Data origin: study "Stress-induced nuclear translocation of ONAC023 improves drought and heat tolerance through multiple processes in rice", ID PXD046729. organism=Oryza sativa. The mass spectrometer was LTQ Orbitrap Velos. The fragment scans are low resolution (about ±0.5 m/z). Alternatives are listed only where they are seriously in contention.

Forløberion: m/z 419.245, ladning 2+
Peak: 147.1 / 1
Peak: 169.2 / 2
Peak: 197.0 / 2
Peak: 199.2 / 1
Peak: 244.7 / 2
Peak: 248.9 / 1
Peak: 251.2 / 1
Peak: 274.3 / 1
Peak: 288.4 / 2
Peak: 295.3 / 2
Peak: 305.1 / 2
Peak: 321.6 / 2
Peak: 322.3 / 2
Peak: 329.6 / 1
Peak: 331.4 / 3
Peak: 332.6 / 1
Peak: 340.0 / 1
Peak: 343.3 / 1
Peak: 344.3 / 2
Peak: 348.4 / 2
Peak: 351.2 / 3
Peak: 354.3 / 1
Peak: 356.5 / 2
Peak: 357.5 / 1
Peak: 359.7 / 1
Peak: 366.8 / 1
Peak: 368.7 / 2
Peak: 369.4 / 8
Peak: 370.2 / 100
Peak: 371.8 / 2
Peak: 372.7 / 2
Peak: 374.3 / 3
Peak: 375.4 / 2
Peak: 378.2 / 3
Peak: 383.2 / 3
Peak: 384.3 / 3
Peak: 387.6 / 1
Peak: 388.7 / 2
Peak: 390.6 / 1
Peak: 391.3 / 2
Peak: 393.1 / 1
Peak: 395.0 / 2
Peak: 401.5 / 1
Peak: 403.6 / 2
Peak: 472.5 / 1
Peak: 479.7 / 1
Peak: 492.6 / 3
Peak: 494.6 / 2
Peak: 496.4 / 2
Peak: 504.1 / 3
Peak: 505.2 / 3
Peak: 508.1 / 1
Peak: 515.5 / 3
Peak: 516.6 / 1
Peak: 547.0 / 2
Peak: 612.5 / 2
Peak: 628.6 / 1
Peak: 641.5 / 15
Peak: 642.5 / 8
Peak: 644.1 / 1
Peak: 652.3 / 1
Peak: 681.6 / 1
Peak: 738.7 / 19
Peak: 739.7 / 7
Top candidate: VPK[+42.0106]PVQQ [75%]
Observed mass: 836.475 Da
Ions assigned:
y5++: 321.6
y6++: 370.2
y3: 374.3
y5: 641.5
y5 iso1: 642.5
y6: 738.7
y6 iso1: 739.7